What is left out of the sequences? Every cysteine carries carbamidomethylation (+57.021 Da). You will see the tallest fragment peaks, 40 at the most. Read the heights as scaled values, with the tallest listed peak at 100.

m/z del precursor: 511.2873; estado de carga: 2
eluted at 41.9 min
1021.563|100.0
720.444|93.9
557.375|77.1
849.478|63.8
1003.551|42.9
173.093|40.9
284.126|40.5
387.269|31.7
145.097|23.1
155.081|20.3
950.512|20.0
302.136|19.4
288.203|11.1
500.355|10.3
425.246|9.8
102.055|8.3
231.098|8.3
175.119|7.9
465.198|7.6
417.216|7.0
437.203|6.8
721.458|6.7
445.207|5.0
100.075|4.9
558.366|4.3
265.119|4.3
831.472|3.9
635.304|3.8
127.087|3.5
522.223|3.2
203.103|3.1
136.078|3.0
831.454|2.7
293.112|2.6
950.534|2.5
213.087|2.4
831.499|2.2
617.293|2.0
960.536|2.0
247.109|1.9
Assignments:
175.12 y1
288.20 y2
387.27 y3
500.36 y4
557.38 y5
720.44 y6
849.48 y7
425.25 y7++
950.53 y8
173.09 b2
302.14 b3
465.20 b4
522.22 b5
635.30 b6
831.47 y7-H2O
155.08 b2-H2O
284.13 b3-H2O
617.29 b6-H2O
145.10 a2
437.20 a4
1021.56 prec
203.10 internal TE-CO
213.09 internal TE-H2O
231.10 internal TE
265.12 internal EY-CO
293.11 internal EY
102.06 immonium E
136.08 immonium Y
Match: ATEYGIVLR (confidence 0.99)
Molecular formula: C46H76N12O14; Monoisotopic mass: 1020.5604 Da; Mass error: -0.3 ppm; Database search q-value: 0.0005; Precursor neutral mass: 1020.560 Da; Residues the ladder does not order: none

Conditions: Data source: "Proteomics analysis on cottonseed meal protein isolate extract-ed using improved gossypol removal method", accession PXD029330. The sample originates from Gossypium hirsutum. The sample: material: cottonseed meal protein isolate; treatment: gossypol removal (phosphoric acid in ethanol). The protein sample was treated with trypsin for digestion. Measurements were performed with TripleTOF 6600 as the instrument.